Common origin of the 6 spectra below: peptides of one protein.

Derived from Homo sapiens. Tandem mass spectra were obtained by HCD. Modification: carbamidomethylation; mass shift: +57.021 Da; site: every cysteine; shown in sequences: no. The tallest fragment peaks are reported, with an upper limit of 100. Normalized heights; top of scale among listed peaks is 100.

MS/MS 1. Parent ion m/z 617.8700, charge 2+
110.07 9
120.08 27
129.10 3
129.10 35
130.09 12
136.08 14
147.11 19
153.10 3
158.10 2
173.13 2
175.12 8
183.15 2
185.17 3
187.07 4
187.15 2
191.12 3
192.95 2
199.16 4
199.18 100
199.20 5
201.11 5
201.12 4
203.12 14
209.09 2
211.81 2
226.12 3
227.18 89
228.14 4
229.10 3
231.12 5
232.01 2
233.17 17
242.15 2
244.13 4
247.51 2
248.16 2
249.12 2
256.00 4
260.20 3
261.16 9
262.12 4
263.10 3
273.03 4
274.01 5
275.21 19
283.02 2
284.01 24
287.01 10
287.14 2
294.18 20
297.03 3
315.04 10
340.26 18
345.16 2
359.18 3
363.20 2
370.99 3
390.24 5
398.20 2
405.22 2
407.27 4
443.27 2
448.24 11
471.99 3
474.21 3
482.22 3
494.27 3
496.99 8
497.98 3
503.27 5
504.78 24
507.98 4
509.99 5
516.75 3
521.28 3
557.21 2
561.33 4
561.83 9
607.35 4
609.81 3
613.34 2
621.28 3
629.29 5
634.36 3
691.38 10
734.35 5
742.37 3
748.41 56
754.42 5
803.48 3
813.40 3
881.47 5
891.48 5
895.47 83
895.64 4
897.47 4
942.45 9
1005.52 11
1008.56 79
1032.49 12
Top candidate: LIIFGGLMDKK
Match confidence: very high
Peak labels: 120.08 = imm(F), 129.10 = y1-18, 130.09 = y1-17, 147.11 = y1, 199.18 = a2, 227.18 = b2, 228.14 = internal GGL, 233.17 = internal IF-28, 244.13 = internal DK, 261.16 = internal IF, 262.12 = internal FGG, 275.21 = y2, 340.26 = b3, 359.18 = internal GGLM, 390.24 = y3, 448.24 = y8^2+, 503.27 = y4-18, 504.78 = y9^2+, 521.28 = y4, 561.33 = y10^2+, 634.36 = y5, 691.38 = y6, 748.41 = y7, 895.47 = y8, 1008.56 = y9

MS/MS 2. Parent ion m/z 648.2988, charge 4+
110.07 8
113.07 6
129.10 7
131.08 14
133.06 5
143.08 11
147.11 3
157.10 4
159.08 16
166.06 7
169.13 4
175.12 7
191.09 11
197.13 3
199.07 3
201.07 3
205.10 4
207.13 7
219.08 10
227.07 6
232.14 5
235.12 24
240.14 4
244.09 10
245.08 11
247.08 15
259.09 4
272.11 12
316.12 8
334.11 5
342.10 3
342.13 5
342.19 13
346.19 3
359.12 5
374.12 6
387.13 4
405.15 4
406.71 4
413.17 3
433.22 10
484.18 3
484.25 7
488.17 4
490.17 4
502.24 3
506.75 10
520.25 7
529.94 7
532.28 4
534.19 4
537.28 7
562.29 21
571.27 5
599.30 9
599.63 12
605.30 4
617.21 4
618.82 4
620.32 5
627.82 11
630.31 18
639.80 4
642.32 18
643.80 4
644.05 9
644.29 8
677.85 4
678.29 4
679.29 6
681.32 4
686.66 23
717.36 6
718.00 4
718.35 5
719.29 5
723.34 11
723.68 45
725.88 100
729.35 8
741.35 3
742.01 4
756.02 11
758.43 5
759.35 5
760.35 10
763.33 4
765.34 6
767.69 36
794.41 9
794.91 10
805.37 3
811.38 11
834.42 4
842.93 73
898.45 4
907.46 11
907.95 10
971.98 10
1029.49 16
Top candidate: GTMDQDEEPHPVLEAEETRHNR
Match confidence: very high
Peak labels: 110.07 = imm(H), 131.08 = a2, 159.08 = b2, 169.13 = internal PV-28, 175.12 = y1, 197.13 = internal PV, 205.10 = y3-17^2+, 207.13 = internal PH-28, 219.08 = internal MD-28, 227.07 = internal DE-18, 235.12 = internal PH, 244.09 = internal DQ, 245.08 = internal DE, 247.08 = internal MD, 259.09 = internal EE, 272.11 = b3-18, 342.19 = y5^2+, 359.12 = internal DQD, 374.12 = internal DEE, 387.13 = b4-18, 405.15 = b4, 406.71 = y6^2+, 484.25 = y12^3+, 488.17 = internal DQDE, 490.17 = internal MDQD, 506.75 = y8^2+, 529.94 = y13^3+, 562.29 = y14^3+, 571.27 = y9^2+, 605.30 = y15^3+, 618.82 = y10-18^2+, 627.82 = y10^2+, 643.80 = parent-18^4+, 644.05 = parent-17^4+, 686.66 = y17^3+, 717.36 = y12-17^2+, 725.88 = y12^2+, 729.35 = y18^3+, 767.69 = y19^3+, 794.41 = y13^2+, 811.38 = y20^3+, 834.42 = y14-17^2+, 842.93 = y14^2+, 898.45 = y15-18^2+, 907.46 = y15^2+, 971.98 = y16^2+, 1029.49 = y17^2+

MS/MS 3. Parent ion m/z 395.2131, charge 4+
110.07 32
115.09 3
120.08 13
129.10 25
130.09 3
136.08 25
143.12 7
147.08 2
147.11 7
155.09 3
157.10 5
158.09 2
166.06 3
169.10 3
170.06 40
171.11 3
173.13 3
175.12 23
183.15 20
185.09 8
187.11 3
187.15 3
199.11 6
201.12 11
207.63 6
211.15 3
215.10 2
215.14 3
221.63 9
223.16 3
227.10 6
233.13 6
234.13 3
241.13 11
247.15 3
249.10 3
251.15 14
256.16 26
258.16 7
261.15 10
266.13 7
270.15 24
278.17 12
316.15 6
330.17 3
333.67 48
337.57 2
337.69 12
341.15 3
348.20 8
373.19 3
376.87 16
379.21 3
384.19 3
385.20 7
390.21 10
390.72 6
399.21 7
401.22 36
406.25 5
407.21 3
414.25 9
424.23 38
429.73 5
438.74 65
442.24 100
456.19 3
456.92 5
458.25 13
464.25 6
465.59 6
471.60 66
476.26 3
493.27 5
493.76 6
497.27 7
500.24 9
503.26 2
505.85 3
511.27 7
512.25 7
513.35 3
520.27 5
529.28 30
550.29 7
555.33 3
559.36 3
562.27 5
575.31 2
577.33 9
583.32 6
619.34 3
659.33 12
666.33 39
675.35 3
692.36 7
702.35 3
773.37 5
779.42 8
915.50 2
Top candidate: TRPSPYPLHQPER
Match confidence: very high
Peak labels: 110.07 = imm(H), 136.08 = imm(Y), 157.10 = internal PS-28, 158.09 = y1-17, 175.12 = y1, 183.15 = internal PL-28, 185.09 = internal PS, 199.11 = internal PE-28, 211.15 = internal PL, 221.63 = b4^2+, 223.16 = internal LH-28, 227.10 = internal PE, 241.13 = b2-17, 251.15 = internal LH, 258.16 = b2, 261.15 = b5-18^2+, 266.13 = internal HQ, 270.15 = b5^2+, 333.67 = y5^2+, 348.20 = internal PLH, 379.21 = internal LHQ, 384.19 = y3-17, 401.22 = y3, 414.25 = a4, 424.23 = b4-18, 429.73 = y7-18^2+, 438.74 = y7^2+, 442.24 = b4, 476.26 = internal PLHQ, 511.27 = y4-18, 512.25 = y4-17, 520.27 = y8^2+, 529.28 = y4, 666.33 = y5, 779.42 = y6

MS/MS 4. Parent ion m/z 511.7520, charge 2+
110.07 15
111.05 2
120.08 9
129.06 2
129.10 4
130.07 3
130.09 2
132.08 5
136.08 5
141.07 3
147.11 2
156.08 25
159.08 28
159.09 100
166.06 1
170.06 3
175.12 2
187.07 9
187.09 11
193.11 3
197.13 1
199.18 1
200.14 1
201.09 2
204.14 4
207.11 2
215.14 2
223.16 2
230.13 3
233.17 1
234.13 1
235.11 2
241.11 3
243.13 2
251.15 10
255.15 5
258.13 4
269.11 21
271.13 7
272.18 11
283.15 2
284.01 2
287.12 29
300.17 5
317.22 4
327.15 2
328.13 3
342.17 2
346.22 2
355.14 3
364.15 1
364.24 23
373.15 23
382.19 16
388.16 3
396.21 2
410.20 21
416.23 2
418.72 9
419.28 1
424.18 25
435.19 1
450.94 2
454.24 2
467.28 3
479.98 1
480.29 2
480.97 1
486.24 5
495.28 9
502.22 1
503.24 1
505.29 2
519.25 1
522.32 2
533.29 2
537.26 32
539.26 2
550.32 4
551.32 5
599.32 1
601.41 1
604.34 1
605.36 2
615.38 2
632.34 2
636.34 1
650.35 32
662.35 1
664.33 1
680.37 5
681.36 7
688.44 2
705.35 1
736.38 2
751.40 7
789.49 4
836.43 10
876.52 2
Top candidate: DAWLLHMH
Match confidence: very high
Peak labels: 110.07 = imm(H), 156.08 = y1, 159.08 = a2, 159.09 = imm(W), 187.07 = b2, 223.16 = internal LH-28, 230.13 = internal AW-28, 251.15 = internal LH, 258.13 = internal AW, 269.11 = y2-18, 272.18 = internal WL-28, 287.12 = y2, 300.17 = internal WL, 355.14 = b3-18, 364.24 = internal LLH, 373.15 = b3, 382.19 = internal LHM, 418.72 = y6^2+, 424.18 = y3, 454.24 = y7^2+, 486.24 = b4, 495.28 = internal LLHM, 503.24 = parent-17^2+, 519.25 = y4-18, 537.26 = y4, 550.32 = internal WLLH, 599.32 = b5, 650.35 = y5, 736.38 = b6, 836.43 = y6

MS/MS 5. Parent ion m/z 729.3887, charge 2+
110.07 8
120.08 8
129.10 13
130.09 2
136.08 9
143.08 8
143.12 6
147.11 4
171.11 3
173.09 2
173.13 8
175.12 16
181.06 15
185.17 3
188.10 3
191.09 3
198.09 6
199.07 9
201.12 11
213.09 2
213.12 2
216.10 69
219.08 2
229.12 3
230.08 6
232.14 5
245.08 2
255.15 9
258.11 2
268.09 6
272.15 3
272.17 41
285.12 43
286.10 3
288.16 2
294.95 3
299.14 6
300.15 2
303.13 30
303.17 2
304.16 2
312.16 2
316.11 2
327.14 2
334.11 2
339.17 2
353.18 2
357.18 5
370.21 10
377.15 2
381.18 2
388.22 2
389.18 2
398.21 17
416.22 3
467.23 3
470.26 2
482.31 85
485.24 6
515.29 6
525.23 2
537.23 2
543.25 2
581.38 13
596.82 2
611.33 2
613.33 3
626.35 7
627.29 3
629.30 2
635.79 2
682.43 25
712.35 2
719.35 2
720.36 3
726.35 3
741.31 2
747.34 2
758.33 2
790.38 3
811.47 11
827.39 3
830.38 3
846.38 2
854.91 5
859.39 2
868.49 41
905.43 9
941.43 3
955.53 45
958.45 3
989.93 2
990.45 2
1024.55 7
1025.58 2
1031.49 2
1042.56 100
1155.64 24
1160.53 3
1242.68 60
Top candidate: SQSLSSGETVPIPR
Match confidence: very high
Peak labels: 173.13 = internal SL-28, 175.12 = y1, 188.10 = a2, 198.09 = b2-18, 199.07 = b2-17, 201.12 = internal SL, 216.10 = b2, 255.15 = y2-17, 272.17 = y2, 285.12 = b3-18, 286.10 = b3-17, 288.16 = internal SLS, 303.13 = b3, 388.22 = a4, 398.21 = b4-18, 416.22 = b4, 482.31 = y4, 485.24 = b5-18, 581.38 = y5, 613.33 = y12-17^2+, 629.30 = b7-18, 682.43 = y6, 758.33 = b8-18, 811.47 = y7, 859.39 = b9-18, 868.49 = y8, 955.53 = y9, 958.45 = b10-18, 1024.55 = y10-18, 1042.56 = y10, 1155.64 = y11, 1242.68 = y12

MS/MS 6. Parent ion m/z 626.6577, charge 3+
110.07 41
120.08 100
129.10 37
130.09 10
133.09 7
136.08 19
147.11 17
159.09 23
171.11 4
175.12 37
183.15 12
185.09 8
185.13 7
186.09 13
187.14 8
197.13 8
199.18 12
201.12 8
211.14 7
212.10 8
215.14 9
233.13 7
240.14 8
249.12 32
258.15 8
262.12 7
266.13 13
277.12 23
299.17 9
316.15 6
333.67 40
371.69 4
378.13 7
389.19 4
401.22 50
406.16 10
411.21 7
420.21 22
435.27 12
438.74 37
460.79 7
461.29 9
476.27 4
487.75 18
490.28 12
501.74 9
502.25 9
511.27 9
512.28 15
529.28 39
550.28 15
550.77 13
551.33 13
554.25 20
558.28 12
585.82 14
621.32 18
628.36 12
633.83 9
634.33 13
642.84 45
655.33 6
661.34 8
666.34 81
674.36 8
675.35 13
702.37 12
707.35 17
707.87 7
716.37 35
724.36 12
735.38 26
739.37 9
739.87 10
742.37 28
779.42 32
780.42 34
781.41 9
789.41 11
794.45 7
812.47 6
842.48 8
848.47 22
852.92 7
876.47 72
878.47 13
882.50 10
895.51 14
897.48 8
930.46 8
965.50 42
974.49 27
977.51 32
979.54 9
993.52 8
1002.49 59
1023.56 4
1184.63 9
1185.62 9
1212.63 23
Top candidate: GGWTRPSPYPLHQPER
Match confidence: very high
Peak labels: 110.07 = imm(H), 136.08 = imm(Y), 159.09 = imm(W), 175.12 = y1, 183.15 = internal PL-28, 185.09 = internal PS, 211.14 = internal PL, 266.13 = internal HQ, 333.67 = y5^2+, 371.69 = b7^2+, 401.22 = y3, 411.21 = b8-18^2+, 420.21 = b8^2+, 438.74 = y7^2+, 476.27 = internal PLHQ, 501.74 = b9^2+, 511.27 = y4-18, 529.28 = y4, 558.28 = b5, 655.33 = b6, 666.34 = y5, 724.36 = b7-18, 739.37 = b13^2+, 739.87 = b13^2+ isotope, 742.37 = b7, 779.42 = y6, 780.42 = y13-18^2+, 789.41 = y13^2+, 876.47 = y7, 974.49 = a9, 1002.49 = b9, 1184.63 = a11, 1212.63 = b11

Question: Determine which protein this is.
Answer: F-box only protein 42 (FBXO42, Q6P3S6).

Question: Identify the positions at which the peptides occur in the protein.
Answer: GTMDQDEEPHPVLEAEETRHNR (24-45), GGWTRPSPYPLHQPER (190-205), TRPSPYPLHQPER (193-205), DAWLLHMH (311-318), SQSLSSGETVPIPR (590-603), LIIFGGLMDKK (688-698).

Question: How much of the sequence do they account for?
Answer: 71 of 717 residues (10%).